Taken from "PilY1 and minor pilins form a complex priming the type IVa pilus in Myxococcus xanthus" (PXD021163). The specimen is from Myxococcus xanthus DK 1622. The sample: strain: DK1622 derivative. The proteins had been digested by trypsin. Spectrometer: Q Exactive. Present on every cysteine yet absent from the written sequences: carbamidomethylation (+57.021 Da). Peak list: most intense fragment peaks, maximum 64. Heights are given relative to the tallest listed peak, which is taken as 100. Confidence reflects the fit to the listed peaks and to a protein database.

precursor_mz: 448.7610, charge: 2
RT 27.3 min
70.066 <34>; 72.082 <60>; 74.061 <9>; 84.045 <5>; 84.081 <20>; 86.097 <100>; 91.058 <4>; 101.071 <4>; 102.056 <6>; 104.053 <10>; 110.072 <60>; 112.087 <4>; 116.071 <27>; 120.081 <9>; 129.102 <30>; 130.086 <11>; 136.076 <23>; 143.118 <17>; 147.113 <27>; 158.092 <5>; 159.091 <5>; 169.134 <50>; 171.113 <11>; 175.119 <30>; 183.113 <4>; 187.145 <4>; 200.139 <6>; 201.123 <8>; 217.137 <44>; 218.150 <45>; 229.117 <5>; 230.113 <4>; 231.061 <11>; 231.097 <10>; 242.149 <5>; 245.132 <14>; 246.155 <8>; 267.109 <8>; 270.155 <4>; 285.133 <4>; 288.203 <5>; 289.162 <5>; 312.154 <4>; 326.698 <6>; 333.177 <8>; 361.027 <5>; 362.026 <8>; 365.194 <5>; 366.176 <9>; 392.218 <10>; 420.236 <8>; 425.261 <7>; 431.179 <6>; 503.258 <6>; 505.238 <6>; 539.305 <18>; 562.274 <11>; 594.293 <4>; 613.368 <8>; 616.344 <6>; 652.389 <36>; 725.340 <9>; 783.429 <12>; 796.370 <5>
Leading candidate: LMLNHIR, probability 99%
Cleavages seen: 6 of 6
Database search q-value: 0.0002
Protein match: Ferritin (MXAN_5416, Q1D1B0)
Location: 58-64
Species: Myxococcus xanthus
Observed mass: 895.507 Da
Stretches of unproven order: none
Peak assignments:
86.097 → Imm-L/I
110.072 → Imm-H
217.137 → a2
652.389 → y5
175.119 → y1
539.305 → y4
245.132 → b2
783.429 → y6
392.218 → y6^2
104.053 → Imm-M
425.261 → y3
326.698 → y5^2
158.092 → y1-NH3
288.203 → y2
365.194 → int LNH
270.155 → y4^2
112.087 → Imm-R-NH3